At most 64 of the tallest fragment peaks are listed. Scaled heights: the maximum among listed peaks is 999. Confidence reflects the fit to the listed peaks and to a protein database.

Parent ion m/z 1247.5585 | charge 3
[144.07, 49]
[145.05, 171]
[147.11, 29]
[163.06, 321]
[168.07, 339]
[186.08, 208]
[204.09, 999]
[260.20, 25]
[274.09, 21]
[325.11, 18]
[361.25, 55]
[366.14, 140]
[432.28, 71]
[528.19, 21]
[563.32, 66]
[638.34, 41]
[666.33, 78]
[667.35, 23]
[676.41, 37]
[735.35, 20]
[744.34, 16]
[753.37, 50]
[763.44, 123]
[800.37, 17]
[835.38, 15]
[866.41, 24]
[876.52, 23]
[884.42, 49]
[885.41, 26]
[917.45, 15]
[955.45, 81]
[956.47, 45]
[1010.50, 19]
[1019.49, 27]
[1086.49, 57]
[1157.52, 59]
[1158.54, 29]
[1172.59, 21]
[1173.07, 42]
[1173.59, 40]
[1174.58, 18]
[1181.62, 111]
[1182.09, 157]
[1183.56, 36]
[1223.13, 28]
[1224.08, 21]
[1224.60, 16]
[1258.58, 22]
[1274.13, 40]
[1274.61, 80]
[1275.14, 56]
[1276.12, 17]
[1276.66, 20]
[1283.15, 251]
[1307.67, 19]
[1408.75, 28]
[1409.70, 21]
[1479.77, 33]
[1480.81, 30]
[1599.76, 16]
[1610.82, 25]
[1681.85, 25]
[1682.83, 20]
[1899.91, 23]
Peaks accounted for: -
Sequence: unassigned
Neutral mass: 3739.654 Da

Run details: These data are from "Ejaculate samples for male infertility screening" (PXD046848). The sample comes from Homo sapiens. Sample conditions: material: seminal plasma; clinical group: healthy normozoospermic fertile. The proteins had been digested by trypsin. Mass spectrometer: Q Exactive HF.